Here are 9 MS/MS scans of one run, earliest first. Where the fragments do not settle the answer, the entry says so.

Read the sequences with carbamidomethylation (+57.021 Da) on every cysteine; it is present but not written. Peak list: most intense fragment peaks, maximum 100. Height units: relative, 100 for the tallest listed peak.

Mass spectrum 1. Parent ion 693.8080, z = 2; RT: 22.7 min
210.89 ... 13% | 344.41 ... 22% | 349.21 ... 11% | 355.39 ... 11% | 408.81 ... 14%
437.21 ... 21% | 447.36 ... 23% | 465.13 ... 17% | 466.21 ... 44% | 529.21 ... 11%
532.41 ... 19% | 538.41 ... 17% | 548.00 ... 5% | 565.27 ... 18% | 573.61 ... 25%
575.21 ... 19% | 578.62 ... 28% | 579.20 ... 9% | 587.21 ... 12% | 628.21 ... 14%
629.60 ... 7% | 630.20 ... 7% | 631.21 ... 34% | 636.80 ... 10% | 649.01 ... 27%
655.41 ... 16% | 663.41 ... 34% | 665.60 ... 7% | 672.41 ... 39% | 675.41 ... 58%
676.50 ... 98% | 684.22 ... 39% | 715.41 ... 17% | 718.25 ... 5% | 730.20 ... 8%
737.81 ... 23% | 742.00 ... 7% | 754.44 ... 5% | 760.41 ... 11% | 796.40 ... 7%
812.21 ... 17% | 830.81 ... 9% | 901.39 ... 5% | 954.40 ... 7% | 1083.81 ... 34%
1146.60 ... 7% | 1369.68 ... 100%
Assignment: unidentified

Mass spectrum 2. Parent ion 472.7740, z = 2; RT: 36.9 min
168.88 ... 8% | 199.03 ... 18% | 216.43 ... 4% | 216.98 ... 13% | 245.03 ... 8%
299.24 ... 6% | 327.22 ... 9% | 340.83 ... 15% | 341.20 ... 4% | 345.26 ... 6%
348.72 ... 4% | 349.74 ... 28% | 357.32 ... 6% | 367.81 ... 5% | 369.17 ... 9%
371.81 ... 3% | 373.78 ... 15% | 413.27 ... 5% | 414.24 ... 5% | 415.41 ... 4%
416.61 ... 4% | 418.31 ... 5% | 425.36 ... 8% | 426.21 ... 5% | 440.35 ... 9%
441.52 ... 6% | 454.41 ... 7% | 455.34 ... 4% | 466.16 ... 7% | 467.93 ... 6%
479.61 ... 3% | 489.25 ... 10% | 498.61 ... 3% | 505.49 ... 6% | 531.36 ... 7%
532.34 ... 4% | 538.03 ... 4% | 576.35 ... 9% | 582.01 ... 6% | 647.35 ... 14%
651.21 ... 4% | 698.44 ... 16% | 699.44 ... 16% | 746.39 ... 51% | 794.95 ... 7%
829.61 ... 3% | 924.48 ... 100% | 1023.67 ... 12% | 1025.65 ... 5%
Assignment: VVVAACTPK 90%
PTMs: only the fixed ones
Share of listed intensity explained: 27%
Species: Desulfonema magnum
Peak assignments: b2 (199.03), y3-H2O (327.22), y3 (345.26), b4 (369.17), y7++ (373.78), b5 (440.35), y5 (576.35), y6 (647.35), y7 (746.39)

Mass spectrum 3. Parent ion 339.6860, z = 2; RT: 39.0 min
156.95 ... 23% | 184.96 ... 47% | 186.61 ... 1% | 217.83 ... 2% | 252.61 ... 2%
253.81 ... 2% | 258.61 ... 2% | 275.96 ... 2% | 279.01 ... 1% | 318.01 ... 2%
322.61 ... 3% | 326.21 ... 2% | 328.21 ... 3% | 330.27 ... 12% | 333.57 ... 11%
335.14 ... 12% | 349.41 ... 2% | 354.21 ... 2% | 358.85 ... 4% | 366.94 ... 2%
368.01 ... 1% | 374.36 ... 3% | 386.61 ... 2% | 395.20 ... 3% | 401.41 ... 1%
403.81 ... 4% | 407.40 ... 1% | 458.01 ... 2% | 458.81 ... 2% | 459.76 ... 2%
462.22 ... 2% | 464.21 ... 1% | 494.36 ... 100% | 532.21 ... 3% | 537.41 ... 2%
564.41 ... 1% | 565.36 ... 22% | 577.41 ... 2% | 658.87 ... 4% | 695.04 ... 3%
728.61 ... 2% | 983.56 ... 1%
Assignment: no reliable match

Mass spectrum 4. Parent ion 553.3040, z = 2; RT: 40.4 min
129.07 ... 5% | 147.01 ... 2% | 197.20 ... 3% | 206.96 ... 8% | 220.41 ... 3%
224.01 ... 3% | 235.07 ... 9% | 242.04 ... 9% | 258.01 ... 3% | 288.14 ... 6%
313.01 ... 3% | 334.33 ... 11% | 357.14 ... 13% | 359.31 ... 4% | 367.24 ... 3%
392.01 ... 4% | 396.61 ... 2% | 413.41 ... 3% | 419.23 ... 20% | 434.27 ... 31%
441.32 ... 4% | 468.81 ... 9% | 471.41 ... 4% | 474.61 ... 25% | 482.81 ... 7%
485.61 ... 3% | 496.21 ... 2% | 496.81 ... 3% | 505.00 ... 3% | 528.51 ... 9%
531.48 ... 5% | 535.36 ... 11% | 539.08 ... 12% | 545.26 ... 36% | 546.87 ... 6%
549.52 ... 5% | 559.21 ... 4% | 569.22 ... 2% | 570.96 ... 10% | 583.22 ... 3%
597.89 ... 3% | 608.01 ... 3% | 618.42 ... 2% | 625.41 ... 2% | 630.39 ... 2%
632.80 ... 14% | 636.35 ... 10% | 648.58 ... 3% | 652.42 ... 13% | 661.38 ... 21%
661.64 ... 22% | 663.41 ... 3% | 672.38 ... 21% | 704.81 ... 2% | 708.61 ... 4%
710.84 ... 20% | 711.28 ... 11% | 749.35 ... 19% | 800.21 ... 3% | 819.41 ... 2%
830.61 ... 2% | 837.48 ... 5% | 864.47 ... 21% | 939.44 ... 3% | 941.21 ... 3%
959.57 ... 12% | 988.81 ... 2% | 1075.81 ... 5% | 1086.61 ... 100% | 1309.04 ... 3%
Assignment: KLDLSDSTVK 90%
PTMs: none
Share of listed intensity explained: 28%
Species: Desulfonema magnum
Peak assignments: y1-H2O (129.07), y1 (147.01), b2 (242.04), b3 (357.14), y4 (434.27), parent-NH3++ (545.26), y6-H2O (618.42), y6 (636.35), b6 (672.38), y7 (749.35), y8 (864.47), b9 (959.57)

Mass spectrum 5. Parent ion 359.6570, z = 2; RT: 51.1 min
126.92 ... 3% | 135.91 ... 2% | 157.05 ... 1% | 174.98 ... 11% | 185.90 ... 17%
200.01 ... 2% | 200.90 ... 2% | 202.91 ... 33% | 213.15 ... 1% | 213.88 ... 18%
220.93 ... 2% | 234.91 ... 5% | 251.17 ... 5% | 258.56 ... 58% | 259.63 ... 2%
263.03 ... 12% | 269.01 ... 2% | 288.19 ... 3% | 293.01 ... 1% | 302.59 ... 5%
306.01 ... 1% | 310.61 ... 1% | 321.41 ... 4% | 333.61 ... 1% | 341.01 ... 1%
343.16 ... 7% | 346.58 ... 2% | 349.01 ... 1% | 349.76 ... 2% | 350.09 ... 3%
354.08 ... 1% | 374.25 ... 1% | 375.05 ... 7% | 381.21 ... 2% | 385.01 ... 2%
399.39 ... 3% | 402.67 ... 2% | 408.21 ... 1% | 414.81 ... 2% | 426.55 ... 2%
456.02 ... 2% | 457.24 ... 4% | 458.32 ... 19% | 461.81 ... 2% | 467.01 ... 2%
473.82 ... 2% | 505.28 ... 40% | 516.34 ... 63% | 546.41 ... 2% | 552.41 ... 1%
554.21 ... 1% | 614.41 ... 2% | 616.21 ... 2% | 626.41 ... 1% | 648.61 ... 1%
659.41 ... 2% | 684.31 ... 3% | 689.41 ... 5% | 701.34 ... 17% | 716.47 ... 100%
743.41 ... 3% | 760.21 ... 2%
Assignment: no confident match

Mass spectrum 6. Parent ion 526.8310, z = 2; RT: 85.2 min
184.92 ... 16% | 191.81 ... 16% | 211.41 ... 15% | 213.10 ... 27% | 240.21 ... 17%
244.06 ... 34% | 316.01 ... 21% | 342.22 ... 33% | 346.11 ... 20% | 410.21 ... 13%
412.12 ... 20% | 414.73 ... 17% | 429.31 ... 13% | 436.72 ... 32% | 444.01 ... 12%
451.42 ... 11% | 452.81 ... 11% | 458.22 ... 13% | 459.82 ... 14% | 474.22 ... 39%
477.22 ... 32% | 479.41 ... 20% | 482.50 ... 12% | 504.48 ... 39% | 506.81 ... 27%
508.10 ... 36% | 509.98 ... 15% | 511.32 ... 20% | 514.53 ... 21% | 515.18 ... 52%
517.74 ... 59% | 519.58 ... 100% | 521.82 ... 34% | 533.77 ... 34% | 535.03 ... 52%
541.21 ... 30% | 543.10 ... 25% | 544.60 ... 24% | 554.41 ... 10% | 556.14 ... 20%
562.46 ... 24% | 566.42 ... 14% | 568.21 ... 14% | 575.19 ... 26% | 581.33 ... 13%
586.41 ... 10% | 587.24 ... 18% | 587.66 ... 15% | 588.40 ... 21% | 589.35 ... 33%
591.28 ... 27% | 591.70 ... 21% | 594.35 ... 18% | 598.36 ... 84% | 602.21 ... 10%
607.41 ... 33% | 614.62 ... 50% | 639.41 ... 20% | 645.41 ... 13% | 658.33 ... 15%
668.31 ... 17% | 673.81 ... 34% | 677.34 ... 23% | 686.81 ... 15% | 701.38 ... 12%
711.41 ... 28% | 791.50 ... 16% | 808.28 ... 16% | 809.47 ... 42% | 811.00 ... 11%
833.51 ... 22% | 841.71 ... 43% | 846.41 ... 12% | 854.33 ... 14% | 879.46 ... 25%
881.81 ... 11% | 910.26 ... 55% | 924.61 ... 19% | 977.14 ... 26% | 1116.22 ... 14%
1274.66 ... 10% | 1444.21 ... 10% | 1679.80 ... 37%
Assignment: IVELSPGLPK 70%
Peak assignments: b2 (213.10), y2 (244.06), b3 (342.22), y5 (511.32), parent-H2O++ (517.74), y6-NH3 (581.33), y6 (598.36), b6 (639.41), y7 (711.41), b8-H2O (791.50), b8 (809.47)

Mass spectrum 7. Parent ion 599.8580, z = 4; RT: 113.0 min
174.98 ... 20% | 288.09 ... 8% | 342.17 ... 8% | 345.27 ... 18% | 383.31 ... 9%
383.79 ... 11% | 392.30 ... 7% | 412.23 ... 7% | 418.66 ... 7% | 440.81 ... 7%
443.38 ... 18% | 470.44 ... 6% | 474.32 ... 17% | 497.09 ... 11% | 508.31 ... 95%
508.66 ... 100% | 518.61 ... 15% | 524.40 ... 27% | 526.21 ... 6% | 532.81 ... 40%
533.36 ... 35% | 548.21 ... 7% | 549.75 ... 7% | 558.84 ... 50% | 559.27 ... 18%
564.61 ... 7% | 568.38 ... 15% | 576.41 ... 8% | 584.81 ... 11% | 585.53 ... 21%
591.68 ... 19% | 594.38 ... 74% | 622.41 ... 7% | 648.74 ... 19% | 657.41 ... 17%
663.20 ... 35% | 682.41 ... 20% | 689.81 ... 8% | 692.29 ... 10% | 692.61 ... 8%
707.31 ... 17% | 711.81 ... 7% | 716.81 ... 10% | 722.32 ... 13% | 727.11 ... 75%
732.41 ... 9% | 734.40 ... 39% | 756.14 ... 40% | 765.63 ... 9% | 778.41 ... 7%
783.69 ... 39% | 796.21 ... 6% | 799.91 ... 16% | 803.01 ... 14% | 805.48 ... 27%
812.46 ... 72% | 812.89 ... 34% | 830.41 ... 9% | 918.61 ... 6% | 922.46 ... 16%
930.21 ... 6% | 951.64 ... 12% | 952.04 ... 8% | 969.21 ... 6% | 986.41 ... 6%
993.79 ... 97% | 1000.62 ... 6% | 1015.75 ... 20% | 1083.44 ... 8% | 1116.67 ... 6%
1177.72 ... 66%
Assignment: unknown

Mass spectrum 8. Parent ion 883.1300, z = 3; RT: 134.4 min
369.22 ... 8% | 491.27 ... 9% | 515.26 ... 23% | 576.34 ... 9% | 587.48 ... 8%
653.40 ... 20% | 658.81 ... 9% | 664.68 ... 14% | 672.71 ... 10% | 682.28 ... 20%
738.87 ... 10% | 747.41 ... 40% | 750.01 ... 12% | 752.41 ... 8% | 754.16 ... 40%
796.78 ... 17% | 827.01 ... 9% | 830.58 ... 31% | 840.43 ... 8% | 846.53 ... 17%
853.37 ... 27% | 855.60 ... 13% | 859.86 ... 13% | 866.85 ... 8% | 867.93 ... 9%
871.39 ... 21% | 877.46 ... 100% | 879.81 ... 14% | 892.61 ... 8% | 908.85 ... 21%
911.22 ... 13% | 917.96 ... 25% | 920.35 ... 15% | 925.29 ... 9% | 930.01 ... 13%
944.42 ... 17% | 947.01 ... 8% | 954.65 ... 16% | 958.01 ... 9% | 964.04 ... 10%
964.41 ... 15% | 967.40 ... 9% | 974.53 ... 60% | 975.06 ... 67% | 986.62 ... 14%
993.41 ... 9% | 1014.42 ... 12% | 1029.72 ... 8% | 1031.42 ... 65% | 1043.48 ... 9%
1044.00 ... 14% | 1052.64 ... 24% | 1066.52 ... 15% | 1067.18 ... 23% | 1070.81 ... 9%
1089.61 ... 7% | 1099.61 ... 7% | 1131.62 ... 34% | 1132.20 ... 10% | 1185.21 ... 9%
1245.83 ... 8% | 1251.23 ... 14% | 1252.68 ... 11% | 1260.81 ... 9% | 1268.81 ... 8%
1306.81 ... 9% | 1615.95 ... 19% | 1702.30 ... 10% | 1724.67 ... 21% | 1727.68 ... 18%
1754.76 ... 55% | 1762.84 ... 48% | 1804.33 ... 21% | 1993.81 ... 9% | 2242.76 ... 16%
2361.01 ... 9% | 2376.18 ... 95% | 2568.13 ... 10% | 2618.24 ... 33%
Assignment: ASLDEAINQLVMGHHQSLIVTQDK 99%
PTMs: none
Share of listed intensity explained: 39%
Species: Desulfonema magnum
Peak assignments: b4-H2O (369.22), y4 (491.27), b6 (587.48), y11++ (653.40), b7-H2O or y12++ (682.28), y13-NH3++ or y13-H2O++ (738.87), y13++ (747.41), y14++ (796.78), y22+++ (830.58), y15++ (853.37), parent-H2O+++ (877.46), y16++ (917.96), b9-NH3 (925.29), b18-H2O++ (964.04), y17++ (974.53), b19++ (1029.72), y9 or y18++ (1031.42), y19++ (1066.52), b23++ (1251.23), b12-NH3 (1268.81), y21 (2376.18)

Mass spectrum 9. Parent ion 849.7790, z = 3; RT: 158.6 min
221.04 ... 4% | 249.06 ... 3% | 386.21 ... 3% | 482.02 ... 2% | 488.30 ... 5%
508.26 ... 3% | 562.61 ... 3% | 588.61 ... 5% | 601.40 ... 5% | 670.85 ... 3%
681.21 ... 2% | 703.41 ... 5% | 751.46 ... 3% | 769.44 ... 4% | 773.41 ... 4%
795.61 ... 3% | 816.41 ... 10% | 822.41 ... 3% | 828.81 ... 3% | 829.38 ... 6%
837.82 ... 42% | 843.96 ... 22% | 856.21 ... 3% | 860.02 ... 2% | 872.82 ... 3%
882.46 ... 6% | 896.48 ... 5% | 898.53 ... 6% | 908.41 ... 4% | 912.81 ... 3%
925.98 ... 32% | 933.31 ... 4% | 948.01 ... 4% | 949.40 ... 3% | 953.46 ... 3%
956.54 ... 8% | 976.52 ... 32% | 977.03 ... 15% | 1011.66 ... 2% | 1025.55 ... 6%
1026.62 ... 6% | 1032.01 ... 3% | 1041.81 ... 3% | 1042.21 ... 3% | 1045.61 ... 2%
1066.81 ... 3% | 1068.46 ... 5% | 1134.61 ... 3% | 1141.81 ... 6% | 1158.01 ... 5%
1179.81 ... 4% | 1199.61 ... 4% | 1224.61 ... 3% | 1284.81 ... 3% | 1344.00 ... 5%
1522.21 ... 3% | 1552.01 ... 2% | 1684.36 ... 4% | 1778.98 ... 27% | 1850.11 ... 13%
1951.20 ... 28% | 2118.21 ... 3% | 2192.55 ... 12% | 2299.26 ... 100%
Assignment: TFYNATAFAAVVASDISDADLEKK 90%
PTMs: none
Share of listed intensity explained: 50%
Species: Desulfonema magnum
Peak assignments: b2 (249.06), y3-H2O (386.21), b4-H2O (508.26), y6 (703.41), b7-H2O (751.46), b7 (769.44), y16++ or y23+++ (816.41), parent-H2O+++ (843.96), b8-H2O (898.53), y18++ (925.98), y20++ (1011.66), y17 (1778.98), y18 (1850.11), y19 (1951.20), y21-H2O (2118.21), y22 (2299.26)

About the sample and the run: Sample organism: Desulfonema magnum str. Montpellier. The sample: material: cells; medium: butyrate; extract: whole-cell lysate, in-solution tryptic digest (shotgun). Protease for the digest: trypsin. Instrument used: Bruker Daltonics amaZon series. Fragment masses are of low resolution, good to about 0.5 m/z.